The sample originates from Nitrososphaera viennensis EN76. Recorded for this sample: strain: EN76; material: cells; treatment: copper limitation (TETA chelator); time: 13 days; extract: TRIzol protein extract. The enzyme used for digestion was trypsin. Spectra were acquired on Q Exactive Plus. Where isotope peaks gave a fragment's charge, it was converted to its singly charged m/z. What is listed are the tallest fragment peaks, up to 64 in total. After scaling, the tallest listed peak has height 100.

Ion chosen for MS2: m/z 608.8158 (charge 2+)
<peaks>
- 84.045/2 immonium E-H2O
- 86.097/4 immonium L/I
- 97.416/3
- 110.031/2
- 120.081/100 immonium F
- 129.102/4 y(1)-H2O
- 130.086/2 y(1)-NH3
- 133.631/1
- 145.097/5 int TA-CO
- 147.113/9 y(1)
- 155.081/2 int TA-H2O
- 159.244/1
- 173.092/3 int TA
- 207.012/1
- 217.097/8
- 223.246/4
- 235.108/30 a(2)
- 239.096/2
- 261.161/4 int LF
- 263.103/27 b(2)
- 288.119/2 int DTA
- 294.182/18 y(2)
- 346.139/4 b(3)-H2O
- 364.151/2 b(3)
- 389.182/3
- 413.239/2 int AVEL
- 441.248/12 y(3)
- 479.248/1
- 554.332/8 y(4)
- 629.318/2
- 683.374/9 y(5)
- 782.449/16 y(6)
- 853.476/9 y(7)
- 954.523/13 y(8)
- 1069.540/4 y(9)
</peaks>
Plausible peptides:
1) FDTAVELFFK - 0.99
Modified residues: none
Calculated mass: 1215.6176 Da
Precursor error: -0.4 ppm
Explained intensity: 91%
Backbone bonds with an ion: 9 of 9
Measured neutral mass: 1215.617 Da
Residues the ladder does not order: none